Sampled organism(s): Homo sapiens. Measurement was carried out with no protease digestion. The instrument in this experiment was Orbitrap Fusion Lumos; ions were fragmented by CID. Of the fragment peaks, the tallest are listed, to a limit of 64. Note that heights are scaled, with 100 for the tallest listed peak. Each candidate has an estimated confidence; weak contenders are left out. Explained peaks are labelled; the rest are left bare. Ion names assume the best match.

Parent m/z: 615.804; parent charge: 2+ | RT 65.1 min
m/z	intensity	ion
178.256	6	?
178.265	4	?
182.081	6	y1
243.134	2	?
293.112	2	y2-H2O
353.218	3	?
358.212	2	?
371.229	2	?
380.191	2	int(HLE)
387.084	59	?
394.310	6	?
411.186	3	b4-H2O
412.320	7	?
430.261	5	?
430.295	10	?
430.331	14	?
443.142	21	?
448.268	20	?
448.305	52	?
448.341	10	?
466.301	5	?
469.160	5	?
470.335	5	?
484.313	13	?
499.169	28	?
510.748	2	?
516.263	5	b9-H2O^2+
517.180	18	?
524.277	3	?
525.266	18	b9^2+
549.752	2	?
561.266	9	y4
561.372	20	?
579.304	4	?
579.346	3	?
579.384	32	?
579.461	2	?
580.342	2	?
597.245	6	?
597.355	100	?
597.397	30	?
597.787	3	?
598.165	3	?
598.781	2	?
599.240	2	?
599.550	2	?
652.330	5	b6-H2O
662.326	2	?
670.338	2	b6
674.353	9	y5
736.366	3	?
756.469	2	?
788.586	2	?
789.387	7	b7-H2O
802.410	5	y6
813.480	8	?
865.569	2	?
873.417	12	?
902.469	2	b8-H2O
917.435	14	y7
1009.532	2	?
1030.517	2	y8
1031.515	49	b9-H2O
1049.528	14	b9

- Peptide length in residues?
  It has 10 residues.

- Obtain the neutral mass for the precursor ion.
  Multiplying (m/z − 1.00728) by 2 gives a neutral mass of 1229.593 Da.

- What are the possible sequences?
  - EAIDQLHLEY - very strong